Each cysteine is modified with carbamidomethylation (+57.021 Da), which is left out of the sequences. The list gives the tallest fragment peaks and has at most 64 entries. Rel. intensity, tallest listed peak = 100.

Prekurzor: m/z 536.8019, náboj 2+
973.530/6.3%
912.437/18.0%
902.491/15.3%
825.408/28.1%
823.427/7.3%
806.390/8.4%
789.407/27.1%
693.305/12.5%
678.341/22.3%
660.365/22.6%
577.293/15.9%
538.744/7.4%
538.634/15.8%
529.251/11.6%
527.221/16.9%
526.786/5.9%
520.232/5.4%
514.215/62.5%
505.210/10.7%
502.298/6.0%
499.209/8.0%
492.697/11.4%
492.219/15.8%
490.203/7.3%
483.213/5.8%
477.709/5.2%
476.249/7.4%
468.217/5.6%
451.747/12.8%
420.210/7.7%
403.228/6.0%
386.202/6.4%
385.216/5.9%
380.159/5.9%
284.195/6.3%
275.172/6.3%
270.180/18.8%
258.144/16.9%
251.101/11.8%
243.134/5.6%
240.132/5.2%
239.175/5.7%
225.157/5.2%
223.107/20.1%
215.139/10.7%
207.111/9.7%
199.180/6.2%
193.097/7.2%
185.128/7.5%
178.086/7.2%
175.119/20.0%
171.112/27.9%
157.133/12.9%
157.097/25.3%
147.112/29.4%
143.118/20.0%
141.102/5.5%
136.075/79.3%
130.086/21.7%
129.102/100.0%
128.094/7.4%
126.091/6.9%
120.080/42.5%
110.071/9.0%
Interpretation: VAIESAVQQK, 0.99
Chemical formula: C46H81N13O16
Backbone bonds with an ion: 8 of 9
From protein: AT-rich interactive domain-containing protein 2 (ARID2, Q68CP9)
Observed mass: 1071.589 Da
Residues the ladder does not order: S5-A6
Assigned peaks:
129.10: y1-H2O
147.11: y1
171.11: b2
789.41: y7
660.37: y6
130.09: y1-NH3
143.12: a2
258.14: y2-NH3
902.49: y8
451.75: y8++
386.20: y3-NH3
275.17: y2
973.53: y9
284.20: b3
403.23: y3
502.30: y4
385.22: y3-H2O

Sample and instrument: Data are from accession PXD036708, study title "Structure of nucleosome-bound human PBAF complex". Origin (species): Homo sapiens. Proteolysis was carried out with trypsin. Instrument: Q Exactive (fragmentation by HCD).